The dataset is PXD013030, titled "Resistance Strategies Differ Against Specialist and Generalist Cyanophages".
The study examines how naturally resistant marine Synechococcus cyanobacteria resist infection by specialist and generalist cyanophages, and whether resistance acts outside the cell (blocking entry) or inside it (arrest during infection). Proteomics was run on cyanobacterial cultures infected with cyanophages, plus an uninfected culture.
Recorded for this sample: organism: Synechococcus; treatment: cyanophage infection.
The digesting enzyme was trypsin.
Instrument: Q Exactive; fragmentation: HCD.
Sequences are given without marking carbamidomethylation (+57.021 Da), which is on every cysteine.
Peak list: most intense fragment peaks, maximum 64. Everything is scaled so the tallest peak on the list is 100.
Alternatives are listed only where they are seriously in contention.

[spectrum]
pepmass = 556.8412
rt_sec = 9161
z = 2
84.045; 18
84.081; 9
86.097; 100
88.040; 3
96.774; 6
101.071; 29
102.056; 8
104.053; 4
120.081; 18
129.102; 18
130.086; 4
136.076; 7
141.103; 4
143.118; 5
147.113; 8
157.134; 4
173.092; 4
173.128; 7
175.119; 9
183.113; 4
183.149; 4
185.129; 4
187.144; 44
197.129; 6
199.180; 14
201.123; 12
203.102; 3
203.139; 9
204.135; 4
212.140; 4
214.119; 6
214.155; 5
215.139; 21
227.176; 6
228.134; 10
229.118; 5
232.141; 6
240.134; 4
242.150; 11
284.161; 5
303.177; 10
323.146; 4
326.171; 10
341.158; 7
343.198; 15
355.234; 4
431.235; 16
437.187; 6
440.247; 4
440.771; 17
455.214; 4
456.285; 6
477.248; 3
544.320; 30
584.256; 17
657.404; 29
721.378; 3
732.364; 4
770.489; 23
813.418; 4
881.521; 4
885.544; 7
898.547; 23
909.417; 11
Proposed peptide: TLQLLLQAGR - firm, 99%
Modifications: none
Monoisotopic mass: 1111.6713 Da
Precursor error: -3.1 ppm
Share of listed intensity explained: 61%
Residues whose order the peaks leave open: T1-L2
Ion assignments:
* 84.045 = Imm-Q-NH3
* 86.097 = Imm-L/I
* 101.071 = Imm-Q
* 175.119 = y1
* 187.144 = a2
* 197.129 = b2-H2O
* 199.180 = internal-LL-CO
* 214.155 = internal-LQ-CO
* 215.139 = b2
* 227.176 = internal-LL
* 232.141 = y2
* 242.150 = internal-LQ
* 303.177 = y3
* 326.171 = b3-NH3
* 343.198 = b3
* 355.234 = internal-LQL
* 431.235 = y4
* 456.285 = b4
* 544.320 = y5
* 657.404 = y6
* 770.489 = y7
* 881.521 = y8-NH3
* 898.547 = y8